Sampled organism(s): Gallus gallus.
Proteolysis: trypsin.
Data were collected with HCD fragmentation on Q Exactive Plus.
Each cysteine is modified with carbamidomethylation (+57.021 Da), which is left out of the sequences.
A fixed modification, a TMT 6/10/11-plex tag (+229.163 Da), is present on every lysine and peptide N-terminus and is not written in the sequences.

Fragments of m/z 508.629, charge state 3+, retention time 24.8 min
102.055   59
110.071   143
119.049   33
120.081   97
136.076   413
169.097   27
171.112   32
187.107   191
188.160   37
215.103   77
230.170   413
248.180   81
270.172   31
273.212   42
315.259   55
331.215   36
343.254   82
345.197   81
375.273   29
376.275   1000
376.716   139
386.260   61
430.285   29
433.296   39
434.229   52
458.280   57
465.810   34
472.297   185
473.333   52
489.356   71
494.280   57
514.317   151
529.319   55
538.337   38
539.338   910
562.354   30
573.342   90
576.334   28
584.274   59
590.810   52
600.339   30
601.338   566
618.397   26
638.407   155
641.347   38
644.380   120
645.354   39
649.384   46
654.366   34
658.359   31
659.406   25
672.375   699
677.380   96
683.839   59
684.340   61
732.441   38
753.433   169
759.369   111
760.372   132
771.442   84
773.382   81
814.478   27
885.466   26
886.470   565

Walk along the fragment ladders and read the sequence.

The precursor at m/z 508.629 with charge 3+ has a neutral mass of 1522.865 Da.

For the y series, read from the C-terminus and start from water plus a proton (19.018):
y1 376.275: +357.257 = K(+229.16)
y2 539.338: +163.063 = Y
y3 638.407: +99.069 = V
y4 753.433: +115.026 = D
Remaining mass between the last y ion and MH+: 770.44 = a gap, not read here

In the b series, reading runs from the N-terminus and begins at a proton (1.007):
b1 343.254: +342.247 = L/I with the terminal +229.16
b2 472.297: +129.043 = E
b3 601.338: +129.041 = E
b4 672.375: +71.037 = A
b5 771.442: +99.067 = V
b6 886.470: +115.028 = D
Last b ion to MH+ minus water: 619.39 = a gap, not read here

The match is LEEAVDVYK (calculated mass 1522.865 Da). The ladders do not distinguish L from I.

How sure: 99%
Interpreted peaks:
376.275: y1
539.338: y2
672.375: b4
601.338: b3
886.470: b6
136.076: imm(Y)
230.170: whole tag
187.107: internal VD-CO
472.297: b2
753.433: y4
638.407: y3
644.380: a4
573.342: a3
771.442: b5
343.254: b1
215.103: internal VD
102.055: imm(E)
315.259: a1
654.366: b4-H2O
171.112: internal AV
270.172: y2 2+
Looks chimeric with: GVQYLNEIK (3+, m/z 507.97): b2 386.260, y2 489.356, b3 514.317, y3 618.397, b4 677.380, y4 732.441